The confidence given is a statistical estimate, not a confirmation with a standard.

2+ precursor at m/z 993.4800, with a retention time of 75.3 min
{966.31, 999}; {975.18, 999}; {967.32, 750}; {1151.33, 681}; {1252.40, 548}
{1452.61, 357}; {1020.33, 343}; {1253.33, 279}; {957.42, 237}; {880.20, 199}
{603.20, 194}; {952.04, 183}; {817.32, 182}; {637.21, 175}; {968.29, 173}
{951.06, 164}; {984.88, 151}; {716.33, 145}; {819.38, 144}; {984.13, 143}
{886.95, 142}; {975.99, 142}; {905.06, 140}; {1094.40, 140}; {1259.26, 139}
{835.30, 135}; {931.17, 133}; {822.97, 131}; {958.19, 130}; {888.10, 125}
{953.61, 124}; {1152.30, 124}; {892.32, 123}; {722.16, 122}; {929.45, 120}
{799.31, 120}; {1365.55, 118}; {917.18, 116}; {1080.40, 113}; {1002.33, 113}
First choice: FTGEVSLTGQPFVM(diox)EPSK 40%
Neutral mass: 1984.945 Da
Fragment assignments: 722.16 is y6, 966.31 is y8, 1094.40 is y9, 1151.33 is y10, 1252.40 is y11, 1365.55 is y12, 1452.61 is y13, 835.30 is b8, 892.32 is b9, 1020.33 is b10, 603.20 is b6-H2O, 817.32 is b8-H2O, 1002.33 is b10-H2O, 967.32 is y8 M+1, 1152.30 is y10 M+1, 1253.33 is y11 M+1

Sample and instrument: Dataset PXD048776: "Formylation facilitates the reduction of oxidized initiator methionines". Source species: Escherichia coli. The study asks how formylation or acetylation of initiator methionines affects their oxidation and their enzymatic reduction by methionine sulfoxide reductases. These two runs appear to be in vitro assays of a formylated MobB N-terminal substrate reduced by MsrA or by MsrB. Experimental condition: method: C18 nanoLC, Orbitrap Fusion Lumos, positive mode, DDA CID. The proteins were cleaved with trypsin. Fragmented using CID. Fragment masses are of low resolution, good to about 0.5 m/z.